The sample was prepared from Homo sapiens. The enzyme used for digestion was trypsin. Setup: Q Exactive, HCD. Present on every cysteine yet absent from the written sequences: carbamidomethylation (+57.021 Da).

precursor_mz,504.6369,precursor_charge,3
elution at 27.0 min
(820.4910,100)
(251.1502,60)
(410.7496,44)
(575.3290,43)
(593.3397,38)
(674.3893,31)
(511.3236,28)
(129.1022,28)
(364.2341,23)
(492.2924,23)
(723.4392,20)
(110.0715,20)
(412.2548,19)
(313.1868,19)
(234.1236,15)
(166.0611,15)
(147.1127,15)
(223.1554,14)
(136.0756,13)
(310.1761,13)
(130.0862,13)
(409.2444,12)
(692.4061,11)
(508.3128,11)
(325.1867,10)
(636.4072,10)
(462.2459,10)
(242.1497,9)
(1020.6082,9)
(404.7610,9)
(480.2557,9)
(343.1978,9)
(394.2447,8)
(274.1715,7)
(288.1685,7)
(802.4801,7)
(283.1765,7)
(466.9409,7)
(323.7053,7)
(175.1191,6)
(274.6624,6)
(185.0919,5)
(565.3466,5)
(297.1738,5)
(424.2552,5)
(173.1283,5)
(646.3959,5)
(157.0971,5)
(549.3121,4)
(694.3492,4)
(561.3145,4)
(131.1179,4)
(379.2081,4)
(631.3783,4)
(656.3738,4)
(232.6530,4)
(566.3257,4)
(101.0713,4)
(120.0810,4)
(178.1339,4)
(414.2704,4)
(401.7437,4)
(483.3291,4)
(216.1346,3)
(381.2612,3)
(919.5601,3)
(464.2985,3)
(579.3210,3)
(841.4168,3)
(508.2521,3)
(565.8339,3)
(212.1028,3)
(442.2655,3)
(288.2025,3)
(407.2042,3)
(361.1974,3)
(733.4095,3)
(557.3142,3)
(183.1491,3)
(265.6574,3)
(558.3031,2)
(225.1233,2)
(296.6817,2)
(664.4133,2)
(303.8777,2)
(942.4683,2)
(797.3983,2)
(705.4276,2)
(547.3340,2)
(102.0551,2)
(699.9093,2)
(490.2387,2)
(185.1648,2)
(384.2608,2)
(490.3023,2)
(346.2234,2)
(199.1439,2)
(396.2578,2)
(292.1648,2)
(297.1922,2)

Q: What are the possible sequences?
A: LHLQTVPSKVVYK
Assignment confidence: very high, 99%

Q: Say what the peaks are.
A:
820.4910 y7
251.1502 b2
410.7496 y7++
575.3290 b5-H2O
593.3397 b5
674.3893 int. PSKVVY
511.3236 int. PSKVV
129.1022 y1-H2O
364.2341 b3
492.2924 b4
723.4392 y6
110.0715 immonium H
412.2548 int. VPSK
313.1868 int. PSK
147.1127 y1
223.1554 a2
136.0756 immonium Y
310.1761 y2
130.0862 y1-NH3
409.2444 y3
692.4061 b6
508.3128 y4
325.1867 int. LQT-H2O
636.4072 y5
242.1497 int. LQ
1020.6082 y9
480.2557 int. HLQT
343.1978 int. LQT
288.1685 b5-H2O++
802.4801 y7-H2O
466.9409 y12+++
185.0919 int. PS
565.3466 a5
297.1738 b5++
157.0971 int. PS-CO
379.2081 int. HLQ
631.3783 y11++
566.3257 y10-NH3++
101.0713 immonium Q
414.2704 int. SKVV
401.7437 y7-H2O++
216.1346 int. SK
919.5601 y8
464.2985 a4
565.8339 y10-H2O++
442.2655 int. LQTV
664.4133 a6
705.4276 y6-H2O
699.9093 y12++
490.3023 y4-H2O
346.2234 b3-H2O
199.1439 int. VV
292.1648 y2-H2O